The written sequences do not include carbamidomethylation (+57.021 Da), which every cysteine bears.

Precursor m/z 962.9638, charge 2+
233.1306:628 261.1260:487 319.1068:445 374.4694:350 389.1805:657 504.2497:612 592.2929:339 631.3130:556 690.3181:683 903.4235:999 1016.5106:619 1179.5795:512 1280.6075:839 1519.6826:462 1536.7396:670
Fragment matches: 233.1306 is a2, 261.1260 is b2, 389.1805 is b3, 504.2497 is y5, 690.3181 is y7, 903.4235 is y9, 1016.5106 is y10, 1179.5795 is y11, 1280.6075 is y12, 1536.7396 is y14
Putative peptide: M[Oxidation]IQQQTYLNVADNSGAR, firm
Modified residues: oxidation on M1
Molecular formula: C79H129N25O29S
Precursor error: +1.1 ppm
Share of listed intensity explained: 76%
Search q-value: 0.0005
From protein: Large ribosomal subunit protein uL14 (rplN, B1XJS9)
Stretches of unproven order: M1-I2, N9-V10, A11-D12, N13-R17

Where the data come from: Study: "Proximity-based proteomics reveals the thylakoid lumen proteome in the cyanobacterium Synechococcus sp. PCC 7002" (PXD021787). Organisms in this study: Synechococcus sp. and Picosynechococcus sp. PCC 7002. Conditions of this sample: strain: PCC 7002; material: cells; medium: A+ medium, 37 °C, continuous light; treatment: biotin-phenol 2.5 mM 30 min then H2O2 10 mM 1 min (APEX2 labelling); extract: streptavidin enrichment of biotinylated proteins, on-bead trypsin digest. Digestion enzyme: trypsin. Run on Q Exactive HF-X. The software merged each recognised isotope cluster into one peak at charge 1.